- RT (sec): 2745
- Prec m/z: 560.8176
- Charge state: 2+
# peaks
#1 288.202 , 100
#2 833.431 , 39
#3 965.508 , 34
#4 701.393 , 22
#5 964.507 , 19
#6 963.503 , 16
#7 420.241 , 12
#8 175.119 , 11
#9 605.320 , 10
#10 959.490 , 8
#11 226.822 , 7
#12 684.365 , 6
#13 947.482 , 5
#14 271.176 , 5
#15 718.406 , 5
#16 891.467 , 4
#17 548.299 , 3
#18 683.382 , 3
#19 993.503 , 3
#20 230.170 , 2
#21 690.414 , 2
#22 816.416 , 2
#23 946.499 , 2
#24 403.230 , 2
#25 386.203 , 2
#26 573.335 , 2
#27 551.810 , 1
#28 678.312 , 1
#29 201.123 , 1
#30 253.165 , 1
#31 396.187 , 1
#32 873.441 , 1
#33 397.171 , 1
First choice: [+304.2071]-DQGIDLR (prob. 99%)
Chemical formula: C41[13C]7H82N12[15N]2O16 | Calculated mass: 1119.6209 Da | Matched intensity: 67% | Cleavages seen: 6 of 6 | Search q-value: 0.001 | Stretches of unproven order: none
Explained peaks: y1 175.119; y2 288.202; y3 403.230; y5 573.335; y6 701.393; b1 420.241; b2 548.299; b3 605.320; b4 718.406; b5 833.431; y2-17 271.176; y3-17 386.203; y6-18 683.382; y6-17 684.365; a4 690.414; prec-18(2+) 551.810

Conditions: Enzyme used for proteolysis: trypsin. Spectra were acquired on Orbitrap Fusion Lumos.